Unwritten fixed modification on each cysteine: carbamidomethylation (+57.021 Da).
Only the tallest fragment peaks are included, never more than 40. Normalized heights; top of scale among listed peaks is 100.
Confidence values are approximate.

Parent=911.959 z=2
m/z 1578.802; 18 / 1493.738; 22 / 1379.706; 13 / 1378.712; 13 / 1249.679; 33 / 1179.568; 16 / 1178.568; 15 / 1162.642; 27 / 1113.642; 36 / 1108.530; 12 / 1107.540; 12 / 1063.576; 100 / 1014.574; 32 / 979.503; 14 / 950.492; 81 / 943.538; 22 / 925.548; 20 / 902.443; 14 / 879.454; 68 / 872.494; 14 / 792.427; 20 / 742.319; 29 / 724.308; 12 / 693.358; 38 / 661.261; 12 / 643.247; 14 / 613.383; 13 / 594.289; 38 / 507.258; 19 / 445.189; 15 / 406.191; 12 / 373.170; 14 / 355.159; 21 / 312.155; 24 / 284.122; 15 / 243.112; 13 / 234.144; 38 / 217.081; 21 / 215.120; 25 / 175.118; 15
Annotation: 234.14 (y2 +SK); 507.26 (y4 +CL); 594.29 (y5 +S); 693.36 (y6 +V); 792.43 (y7 +V); 879.45 (y8 +S); 950.49 (y9 +A); 1063.58 (y10 +I); 1162.64 (y11 +V); 1249.68 (y12 +S); 1378.71 (y13 +E); 1493.74 (y14 +D); 217.08 (b2 +DT); 445.19 (b4 +ID); 661.26 (b6 +ES); 312.16 (b3-H2O); 643.25 (b6-H2O); 742.32 (b7-H2O); 1379.71 (y13 iso1)
Peptide call: DTIDESVIASVVSCLSK (high)
PTMs: only the fixed ones | Chemical formula: C76H131N19O30S | Calculated mass: 1821.9030 Da | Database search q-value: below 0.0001

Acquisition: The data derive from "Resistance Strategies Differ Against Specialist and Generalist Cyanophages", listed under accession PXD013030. Conditions of this sample: organism: Synechococcus; treatment: cyanophage infection. Digestion enzyme: trypsin. Acquired on Q Exactive with HCD.